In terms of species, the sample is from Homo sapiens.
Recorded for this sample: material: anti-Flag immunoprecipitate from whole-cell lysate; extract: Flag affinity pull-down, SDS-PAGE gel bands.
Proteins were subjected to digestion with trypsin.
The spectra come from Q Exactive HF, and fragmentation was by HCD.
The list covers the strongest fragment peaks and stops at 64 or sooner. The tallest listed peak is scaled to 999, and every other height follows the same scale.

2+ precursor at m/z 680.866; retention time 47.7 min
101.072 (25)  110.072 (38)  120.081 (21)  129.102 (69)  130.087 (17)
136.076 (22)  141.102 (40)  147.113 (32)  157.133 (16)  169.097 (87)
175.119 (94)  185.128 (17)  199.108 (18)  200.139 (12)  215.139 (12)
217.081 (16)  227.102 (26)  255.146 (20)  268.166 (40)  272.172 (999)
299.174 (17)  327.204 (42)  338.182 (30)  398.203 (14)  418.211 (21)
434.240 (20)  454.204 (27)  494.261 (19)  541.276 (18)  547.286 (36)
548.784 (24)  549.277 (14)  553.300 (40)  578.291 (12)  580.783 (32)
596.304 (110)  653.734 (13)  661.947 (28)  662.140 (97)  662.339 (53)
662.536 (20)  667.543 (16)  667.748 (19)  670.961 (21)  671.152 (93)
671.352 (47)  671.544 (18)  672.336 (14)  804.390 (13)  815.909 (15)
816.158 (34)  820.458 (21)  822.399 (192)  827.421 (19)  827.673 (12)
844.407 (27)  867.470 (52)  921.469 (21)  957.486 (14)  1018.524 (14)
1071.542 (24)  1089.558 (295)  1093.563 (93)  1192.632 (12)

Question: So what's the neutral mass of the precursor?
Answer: The calculation (m/z − 1.00728) × 2 returns 1359.717 Da.

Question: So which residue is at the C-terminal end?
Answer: Arginine, i.e. R.

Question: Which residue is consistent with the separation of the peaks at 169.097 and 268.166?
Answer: They sit 99.069 apart, and that matches valine (V) (residue mass 99.068).

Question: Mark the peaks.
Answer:
175.119 y1
272.172 y2
541.276 y5
867.470 y8
434.240 y8(2+)
1093.563 y10
547.286 y10(2+)
1192.632 y11
169.097 b2
268.166 b3
494.261 b5
820.458 b8
1089.558 b11
255.146 y2-NH3
1071.542 b11-H2O
141.102 a2
199.108 int PT
227.102 int PE
327.204 int PTK
398.203 int KPGD
553.300 int PEPTK
596.304 int PTKPGD

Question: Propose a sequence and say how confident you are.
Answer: APVPEPTKPGDPR (confidence 99%)

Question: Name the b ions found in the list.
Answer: b2, b3, b5, b8 and b11.

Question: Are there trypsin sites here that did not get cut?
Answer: None present.

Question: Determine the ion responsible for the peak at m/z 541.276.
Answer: The signal at m/z 541.276 is annotated y5: the last 5 residues (PGDPR), charge 1+.